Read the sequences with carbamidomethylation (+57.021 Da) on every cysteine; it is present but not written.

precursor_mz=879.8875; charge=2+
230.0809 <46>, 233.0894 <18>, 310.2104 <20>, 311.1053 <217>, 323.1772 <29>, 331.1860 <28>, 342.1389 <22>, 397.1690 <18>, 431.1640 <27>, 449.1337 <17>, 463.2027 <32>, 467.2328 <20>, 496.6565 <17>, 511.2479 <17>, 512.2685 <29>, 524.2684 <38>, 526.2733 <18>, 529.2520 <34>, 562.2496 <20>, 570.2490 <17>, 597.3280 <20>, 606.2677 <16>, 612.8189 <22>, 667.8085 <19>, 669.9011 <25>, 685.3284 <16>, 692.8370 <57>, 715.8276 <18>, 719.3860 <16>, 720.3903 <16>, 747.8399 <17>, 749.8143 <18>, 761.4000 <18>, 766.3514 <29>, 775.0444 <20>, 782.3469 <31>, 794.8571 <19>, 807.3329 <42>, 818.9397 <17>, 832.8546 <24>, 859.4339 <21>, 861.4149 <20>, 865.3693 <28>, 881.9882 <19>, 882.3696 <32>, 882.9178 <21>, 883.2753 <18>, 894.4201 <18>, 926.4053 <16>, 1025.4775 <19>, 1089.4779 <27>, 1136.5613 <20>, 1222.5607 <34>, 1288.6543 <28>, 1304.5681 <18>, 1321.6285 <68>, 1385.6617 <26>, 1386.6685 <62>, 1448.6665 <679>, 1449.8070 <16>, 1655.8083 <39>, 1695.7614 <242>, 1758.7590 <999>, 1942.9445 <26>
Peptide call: YM[+15.9949]PESM[+15.9949]DIVHYVDK (60%)
Fragment annotation: 1448.6665 -> y12+ | 311.1053 -> b2+ | 524.2684 -> y4+ | 1222.5607 -> y10+ | 667.8085 -> y11-NH3++ | 715.8276 -> y12-H2O++

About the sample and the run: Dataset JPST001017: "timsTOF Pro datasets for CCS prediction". Sample species: Escherichia coli. Recorded for this sample: run type: fraction series; extract: tryptic digest, SCX StageTip fractionation; fraction: SCX fraction 1. Enzyme: trypsin. Acquisition was done on timsTOF Pro.